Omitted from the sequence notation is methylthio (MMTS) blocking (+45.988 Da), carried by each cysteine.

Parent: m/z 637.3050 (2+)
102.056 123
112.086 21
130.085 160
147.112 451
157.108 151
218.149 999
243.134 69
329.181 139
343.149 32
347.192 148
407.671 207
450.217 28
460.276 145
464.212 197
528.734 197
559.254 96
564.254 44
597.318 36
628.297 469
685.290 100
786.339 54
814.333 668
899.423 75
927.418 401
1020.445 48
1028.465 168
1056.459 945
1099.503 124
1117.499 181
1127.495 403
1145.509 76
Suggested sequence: RPPGCGAELEAK [secure]
Modified residues: only the fixed ones | Elemental formula: C52H88N16O17S2 | Backbone bonds with an ion: 7 of 11 | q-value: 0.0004 | Order taken from the database: P3-A7
Marked peaks: 218.149 -> y(2), 1056.459 -> b(10), 814.333 -> b(8), 628.297 -> precursor-H2O++, 147.112 -> y(1), 1127.495 -> b(11), 927.418 -> b(9), 407.671 -> b(8)++, 528.734 -> b(10)++, 464.212 -> b(9)++, 1117.499 -> y(11), 1028.465 -> a(10), 130.085 -> y(1)-NH3, 347.192 -> y(3), 460.276 -> y(4), 329.181 -> y(3)-H2O, 1099.503 -> a(11), 102.056 -> imm. E, 685.290 -> b(7), 559.254 -> y(11)++, 899.423 -> a(9), 243.134 -> int(EL), 786.339 -> a(8), 1020.445 -> y(10), 564.254 -> b(11)++, 343.149 -> b(7)++, 112.086 -> imm. R-NH3

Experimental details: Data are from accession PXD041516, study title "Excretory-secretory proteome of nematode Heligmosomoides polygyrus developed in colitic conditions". The sample originates from Heligmosomoides polygyrus bakeri. Sample conditions: material: excretory-secretory products; time: L4 stage (6 days post infection). The proteins underwent trypsin digestion. The experiment used LTQ Orbitrap Elite as its mass spectrometer.